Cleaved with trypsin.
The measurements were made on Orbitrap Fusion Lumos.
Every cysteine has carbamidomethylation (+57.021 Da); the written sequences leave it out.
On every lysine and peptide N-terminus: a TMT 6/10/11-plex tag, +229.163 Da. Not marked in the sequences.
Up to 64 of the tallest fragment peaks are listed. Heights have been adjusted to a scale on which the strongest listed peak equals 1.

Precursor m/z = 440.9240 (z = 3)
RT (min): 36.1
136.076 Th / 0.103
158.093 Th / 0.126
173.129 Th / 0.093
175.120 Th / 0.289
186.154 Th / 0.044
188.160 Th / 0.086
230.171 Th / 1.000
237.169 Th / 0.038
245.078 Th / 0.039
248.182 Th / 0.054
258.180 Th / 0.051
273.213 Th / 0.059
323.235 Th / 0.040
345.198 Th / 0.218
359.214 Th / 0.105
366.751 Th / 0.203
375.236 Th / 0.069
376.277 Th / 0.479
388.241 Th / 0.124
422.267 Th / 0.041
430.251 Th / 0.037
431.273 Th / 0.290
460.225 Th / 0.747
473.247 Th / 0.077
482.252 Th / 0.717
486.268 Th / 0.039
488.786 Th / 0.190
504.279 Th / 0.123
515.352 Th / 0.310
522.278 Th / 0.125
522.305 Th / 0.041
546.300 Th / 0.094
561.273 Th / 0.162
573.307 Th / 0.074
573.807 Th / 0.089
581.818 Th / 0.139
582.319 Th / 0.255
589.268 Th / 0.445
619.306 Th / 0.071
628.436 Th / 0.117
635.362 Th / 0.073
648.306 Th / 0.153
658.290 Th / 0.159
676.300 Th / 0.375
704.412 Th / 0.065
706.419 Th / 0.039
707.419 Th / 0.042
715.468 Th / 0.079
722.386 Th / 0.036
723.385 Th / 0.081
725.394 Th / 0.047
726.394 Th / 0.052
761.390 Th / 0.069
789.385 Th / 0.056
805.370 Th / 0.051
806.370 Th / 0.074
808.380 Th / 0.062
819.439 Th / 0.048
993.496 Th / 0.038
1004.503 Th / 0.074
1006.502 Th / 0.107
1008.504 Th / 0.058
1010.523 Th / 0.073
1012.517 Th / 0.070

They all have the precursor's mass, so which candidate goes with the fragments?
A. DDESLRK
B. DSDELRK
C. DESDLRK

Choice A, DDESLRK.

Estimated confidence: near certain
Fragment annotation:
  376.28 y1
  323.24 y3(2+)
  366.75 y4(2+)
  431.27 y5(2+)
  488.79 y6(2+)
  345.20 b1
  460.23 b2
  589.27 b3
  676.30 b4
  789.39 b5
  473.25 b6(2+)
  515.35 y2-NH3
  258.18 y2-NH3(2+)
  628.44 y3-NH3
  715.47 y4-NH3
  422.27 y5-H2O(2+)
  658.29 b4-H2O
  561.27 a3
  648.31 a4
  761.39 a5
  245.08 DE internal
  486.27 ESLR internal
  230.17 tag ion